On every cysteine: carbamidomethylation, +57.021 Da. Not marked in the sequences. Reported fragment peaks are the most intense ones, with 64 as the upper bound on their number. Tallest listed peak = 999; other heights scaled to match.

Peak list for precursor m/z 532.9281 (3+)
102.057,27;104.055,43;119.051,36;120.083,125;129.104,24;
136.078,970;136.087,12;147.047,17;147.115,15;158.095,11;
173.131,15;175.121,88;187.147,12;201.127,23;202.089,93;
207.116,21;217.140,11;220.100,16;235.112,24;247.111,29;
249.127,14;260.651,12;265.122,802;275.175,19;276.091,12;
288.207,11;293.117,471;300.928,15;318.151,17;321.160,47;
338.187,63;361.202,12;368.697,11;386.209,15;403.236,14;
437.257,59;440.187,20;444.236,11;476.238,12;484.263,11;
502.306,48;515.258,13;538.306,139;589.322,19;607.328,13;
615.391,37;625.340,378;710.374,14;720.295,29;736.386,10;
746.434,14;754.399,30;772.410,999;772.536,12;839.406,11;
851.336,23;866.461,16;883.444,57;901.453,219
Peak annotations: y5 at 502.306, Imm-M at 104.055, y6 at 615.391, b6 at 720.295, Imm-E at 102.057, y1-H2O at 129.104, y2-NH3 at 201.127, b7 at 851.336, y3 at 275.175, y4-NH3 at 386.209, y1 at 147.115, y7 at 746.434, y4 at 403.236
Best candidate: KETMDDMMIVQGAK (90%)
Modifications: none | Molecular formula: C65H113N17O23S3 | Share of listed intensity explained: 6% | Bond coverage: 7 of 13 | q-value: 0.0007 | Species: Brochothrix thermosphacta
Likely co-fragmented peptide: YEFSTVYR, charge 2, m/z 532.76; its peaks: y1 at 175.121, b2 at 293.117, y2 at 338.187, y3 at 437.257, b3 at 440.187, y4 at 538.306, y5 at 625.340, y6 at 772.410, y7 at 901.453

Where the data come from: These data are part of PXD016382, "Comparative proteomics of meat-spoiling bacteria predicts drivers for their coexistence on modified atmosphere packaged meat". Cleaved with trypsin. Fragment spectra were generated by HCD and measured on Q Exactive HF-X.